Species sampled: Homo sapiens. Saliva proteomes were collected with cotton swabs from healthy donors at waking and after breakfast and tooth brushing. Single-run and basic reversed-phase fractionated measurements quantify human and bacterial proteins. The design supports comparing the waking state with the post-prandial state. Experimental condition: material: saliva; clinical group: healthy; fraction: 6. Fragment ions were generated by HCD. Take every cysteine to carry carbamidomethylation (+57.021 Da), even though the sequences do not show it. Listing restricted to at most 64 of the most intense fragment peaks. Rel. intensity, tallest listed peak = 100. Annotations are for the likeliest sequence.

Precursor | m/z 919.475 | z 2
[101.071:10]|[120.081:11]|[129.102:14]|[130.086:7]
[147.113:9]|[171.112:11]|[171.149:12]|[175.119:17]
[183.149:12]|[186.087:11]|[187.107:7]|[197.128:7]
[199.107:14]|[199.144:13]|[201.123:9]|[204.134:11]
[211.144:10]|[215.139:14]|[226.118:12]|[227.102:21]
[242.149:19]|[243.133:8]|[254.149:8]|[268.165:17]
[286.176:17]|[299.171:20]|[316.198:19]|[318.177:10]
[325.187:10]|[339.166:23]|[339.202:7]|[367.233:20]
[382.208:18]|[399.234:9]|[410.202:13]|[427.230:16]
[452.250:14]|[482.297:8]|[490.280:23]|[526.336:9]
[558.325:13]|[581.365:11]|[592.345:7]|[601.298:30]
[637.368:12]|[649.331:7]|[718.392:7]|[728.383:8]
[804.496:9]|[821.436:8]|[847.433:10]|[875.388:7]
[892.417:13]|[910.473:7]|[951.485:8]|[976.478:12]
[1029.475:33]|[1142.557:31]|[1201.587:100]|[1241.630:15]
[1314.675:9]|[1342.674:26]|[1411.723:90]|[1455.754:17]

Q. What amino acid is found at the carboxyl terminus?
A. Arginine, R.

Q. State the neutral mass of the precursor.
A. 1836.935 Da, obtained as 2 × (m/z − 1.00728).

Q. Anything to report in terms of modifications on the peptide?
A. No, none.

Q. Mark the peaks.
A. y1 +R = 175.119, y4 +AMI = 490.280, y6 +LD = 718.392, y7 +E = 847.433, y8 +E = 976.478, y10 +PQ = 1201.587, y10(2+) = 601.298, y11 +L = 1314.675, y12 +P = 1411.723, b3 +AGL = 242.149, b4 +G = 299.171, b5 +Q = 427.230, b7 +PL = 637.368, y11-NH3(2+) = 649.331, b5-NH3 = 410.202, a2 = 101.071, a5 = 399.234, p-H2O(2+) = 910.473, QPL internal = 339.202

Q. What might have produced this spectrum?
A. AGLGQPLPQEELDAMIR
Estimated confidence: firm
Other contenders: none

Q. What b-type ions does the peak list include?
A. b3, b4, b5 and b7.